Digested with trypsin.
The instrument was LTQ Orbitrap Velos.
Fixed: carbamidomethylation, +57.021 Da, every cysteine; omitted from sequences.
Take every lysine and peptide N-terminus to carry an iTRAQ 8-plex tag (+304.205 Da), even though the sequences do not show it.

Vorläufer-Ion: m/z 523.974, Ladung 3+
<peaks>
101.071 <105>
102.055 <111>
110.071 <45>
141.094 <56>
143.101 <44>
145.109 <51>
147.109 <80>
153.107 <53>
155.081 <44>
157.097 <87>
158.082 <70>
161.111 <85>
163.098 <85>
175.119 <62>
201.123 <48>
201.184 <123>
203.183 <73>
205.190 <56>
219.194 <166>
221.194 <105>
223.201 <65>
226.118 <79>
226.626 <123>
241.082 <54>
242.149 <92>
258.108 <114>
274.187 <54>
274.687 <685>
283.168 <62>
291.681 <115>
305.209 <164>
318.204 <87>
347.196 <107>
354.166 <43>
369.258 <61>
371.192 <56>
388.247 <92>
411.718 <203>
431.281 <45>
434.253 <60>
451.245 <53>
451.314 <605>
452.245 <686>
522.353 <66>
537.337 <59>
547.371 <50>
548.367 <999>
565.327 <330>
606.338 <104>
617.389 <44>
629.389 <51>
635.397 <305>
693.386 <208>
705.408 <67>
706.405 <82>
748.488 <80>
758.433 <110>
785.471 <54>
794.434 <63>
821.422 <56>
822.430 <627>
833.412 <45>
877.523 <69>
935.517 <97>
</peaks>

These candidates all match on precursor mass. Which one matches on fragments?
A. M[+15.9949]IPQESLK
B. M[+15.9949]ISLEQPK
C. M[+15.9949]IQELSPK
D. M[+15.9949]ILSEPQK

Candidate C.

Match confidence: firm, 99%
Annotation:
| m/z | ion |
|---|---|
| 101.07 | imm. Q |
| 102.06 | imm. E |
| 201.12 | LS internal |
| 242.15 | IQ internal |
| 258.11 | QE internal |
| 274.69 | y2++ |
| 305.21 | intact tag |
| 318.20 | y3++ |
| 371.19 | IQE internal |
| 451.31 | y1+ |
| 452.25 | b1+ |
| 537.34 | a2+ |
| 548.37 | y2+ |
| 565.33 | b2+ |
| 617.39 | y3-H2O+ |
| 629.39 | b3-CH4SO+ |
| 635.40 | y3+ |
| 693.39 | b3+ |
| 748.49 | y4+ |
| 758.43 | b4-CH4SO+ |
| 794.43 | a4+ |
| 822.43 | b4+ |
| 877.52 | y5+ |
| 935.52 | b5+ |